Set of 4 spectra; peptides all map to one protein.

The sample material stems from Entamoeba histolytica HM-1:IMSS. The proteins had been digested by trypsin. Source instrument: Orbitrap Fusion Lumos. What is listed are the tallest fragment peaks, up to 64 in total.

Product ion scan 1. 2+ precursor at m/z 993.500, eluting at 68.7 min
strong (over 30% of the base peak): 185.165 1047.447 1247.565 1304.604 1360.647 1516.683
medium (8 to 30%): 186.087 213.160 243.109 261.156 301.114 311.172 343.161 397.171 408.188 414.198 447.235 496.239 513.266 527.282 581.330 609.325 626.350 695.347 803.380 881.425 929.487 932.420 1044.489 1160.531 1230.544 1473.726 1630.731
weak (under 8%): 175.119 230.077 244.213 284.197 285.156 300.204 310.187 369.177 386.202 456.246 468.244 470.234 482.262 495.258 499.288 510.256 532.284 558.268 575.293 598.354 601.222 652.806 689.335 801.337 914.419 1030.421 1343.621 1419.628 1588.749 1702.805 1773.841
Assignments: 261.16 = y2 +NK; 447.24 = y3 +W; 575.29 = y4 +Q; 689.34 = y5 +N; 803.38 = y6 +N; 932.42 = y7 +E; 1047.45 = y8 +D; 1160.53 = y9 +I; 1247.57 = y10 +S; 1360.65 = y11 +I; 1473.73 = y12 +L; 1588.75 = y13 +D; 1702.81 = y14 +N; 1773.84 = y15 +A; 213.16 = b2 +VI; 284.20 = b3 +A; 513.27 = b5 +ND; 626.35 = b6 +L; 558.27 = y4-NH3; 914.42 = y7-H2O; 1030.42 = y8-NH3; 1230.54 = y10-NH3; 1343.62 = y11-NH3; 495.26 = b5-H2O; 496.24 = b5-NH3; 609.33 = b6-NH3; 185.17 = a2; 598.35 = a6; 186.09 = internal AN; 230.08 = internal ND; 243.11 = internal NQ; 301.11 = internal AND; 343.16 = internal NDL; 414.20 = internal IAND; 456.25 = internal NDLI
Hits: {"VIANDLISIDENNQWNK": "confident, 99%"}

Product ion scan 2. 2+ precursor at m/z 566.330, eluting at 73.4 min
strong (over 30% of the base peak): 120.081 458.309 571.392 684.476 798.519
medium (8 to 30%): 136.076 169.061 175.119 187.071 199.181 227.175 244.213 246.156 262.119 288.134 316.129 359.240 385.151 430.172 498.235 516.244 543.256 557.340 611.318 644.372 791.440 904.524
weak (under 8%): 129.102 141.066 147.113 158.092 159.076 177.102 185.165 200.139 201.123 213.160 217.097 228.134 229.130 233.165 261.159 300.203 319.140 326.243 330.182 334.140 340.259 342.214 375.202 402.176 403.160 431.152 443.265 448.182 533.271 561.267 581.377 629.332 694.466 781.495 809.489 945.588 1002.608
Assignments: 175.12 = y1 +R; 246.16 = y2 +A; 359.24 = y3 +I; 458.31 = y4 +V; 571.39 = y5 +I; 684.48 = y6 +L; 798.52 = y7 +N; 945.59 = y8 +F; 1002.61 = y9 +G; 187.07 = b2 +EG; 334.14 = b3 +F; 448.18 = b4 +N; 561.27 = b5 +L; 158.09 = y1-NH3; 229.13 = y2-NH3; 342.21 = y3-NH3; 781.50 = y7-NH3; 169.06 = b2-H2O; 316.13 = b3-H2O; 430.17 = b4-H2O; 431.15 = b4-NH3; 543.26 = b5-H2O; 159.08 = a2; 533.27 = a5; 185.17 = internal IV-CO; 199.18 = internal LI-CO; 200.14 = internal NL-CO; 213.16 = internal IV; 227.18 = internal LI; 228.13 = internal NL; 262.12 = internal FN; 319.14 = internal GFN; 326.24 = internal LIV; 375.20 = internal FNL; 120.08 = immonium F
Hits: {"EGFNLIVIAR": "confident, 99%"}

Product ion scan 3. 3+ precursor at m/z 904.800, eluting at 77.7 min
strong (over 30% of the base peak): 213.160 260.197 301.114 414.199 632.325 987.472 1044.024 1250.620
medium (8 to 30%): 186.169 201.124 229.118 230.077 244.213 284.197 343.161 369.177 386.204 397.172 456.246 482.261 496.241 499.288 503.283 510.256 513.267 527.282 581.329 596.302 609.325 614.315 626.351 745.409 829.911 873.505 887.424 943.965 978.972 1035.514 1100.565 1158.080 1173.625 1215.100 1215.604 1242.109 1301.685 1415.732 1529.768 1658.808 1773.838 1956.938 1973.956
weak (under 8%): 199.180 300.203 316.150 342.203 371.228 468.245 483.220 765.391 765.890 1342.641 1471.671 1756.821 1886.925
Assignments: 260.20 = y2 +LK; 503.28 = y4 +NE; 632.33 = y5 +E; 745.41 = y6 +I; 873.51 = y7 +K; 1173.63 = y9 +WN; 1301.69 = y10 +Q; 1415.73 = y11 +N; 1529.77 = y12 +N; 765.39 = y12²⁺; 1658.81 = y13 +E; 829.91 = y13²⁺; 1773.84 = y14 +D; 887.42 = y14²⁺; 1886.93 = y15 +I; 943.97 = y15²⁺; 1973.96 = y16 +S; 1044.02 = y17²⁺ +I; 1100.57 = y18²⁺ +L; 1158.08 = y19²⁺ +D; 1215.10 = y20²⁺ +N; 1250.62 = y21²⁺ +A; 213.16 = b2 +VI; 284.20 = b3 +A; 513.27 = b5 +ND; 626.35 = b6 +L; 371.23 = y3-H2O; 614.32 = y5-H2O; 1756.82 = y14-NH3; 1956.94 = y16-NH3; 978.97 = y16-NH3²⁺; 1035.51 = y17-NH3²⁺; 1242.11 = y21-NH3²⁺; 496.24 = b5-NH3; 609.33 = b6-NH3; 201.12 = internal IS; 229.12 = internal DL; 230.08 = internal ND; 301.11 = internal AND; 316.15 = internal SID; 342.20 = internal DLI; 343.16 = internal NDL; 414.20 = internal IAND; 456.25 = internal NDLI; 765.89 = y12²⁺ M+1; 1215.60 = y20²⁺ M+1
Hits: {"VIANDLISIDENNQWNKIENELK": "confident, 99%"}

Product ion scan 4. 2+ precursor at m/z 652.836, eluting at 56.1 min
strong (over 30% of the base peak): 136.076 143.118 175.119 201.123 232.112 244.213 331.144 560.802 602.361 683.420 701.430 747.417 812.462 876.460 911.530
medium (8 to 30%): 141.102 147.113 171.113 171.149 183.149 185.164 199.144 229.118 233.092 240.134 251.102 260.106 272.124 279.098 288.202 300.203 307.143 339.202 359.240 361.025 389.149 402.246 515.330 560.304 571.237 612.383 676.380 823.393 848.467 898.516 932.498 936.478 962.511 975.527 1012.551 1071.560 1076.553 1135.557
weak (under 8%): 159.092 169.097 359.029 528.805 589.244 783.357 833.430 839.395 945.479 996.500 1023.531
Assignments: 175.12 = y1 +R; 288.20 = y2 +I; 402.25 = y3 +N; 515.33 = y4 +L; 602.36 = y5 +S; 701.43 = y6 +V; 848.47 = y7 +M[+15.9949]; 962.51 = y8 +N; 1076.55 = y9 +N; 229.12 = b2 +DI; 683.42 = y6-H2O; 898.52 = y8-CH4SO; 945.48 = y8-NH3; 1012.55 = y9-CH4SO; 201.12 = a2
Hits: {"DINNM[+15.9949]VSLNIR": "confident, 99%"}

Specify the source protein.
B-keto acyl reductase, putative (EHI_163540, C4M3T5).

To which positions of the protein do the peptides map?
EGFNLIVIAR (73-82), VIANDLISIDENNQWNK (104-120), VIANDLISIDENNQWNKIENELK (104-126), DINNMVSLNIR (154-164).

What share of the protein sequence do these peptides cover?
14% coverage, from 44 of 319 residues.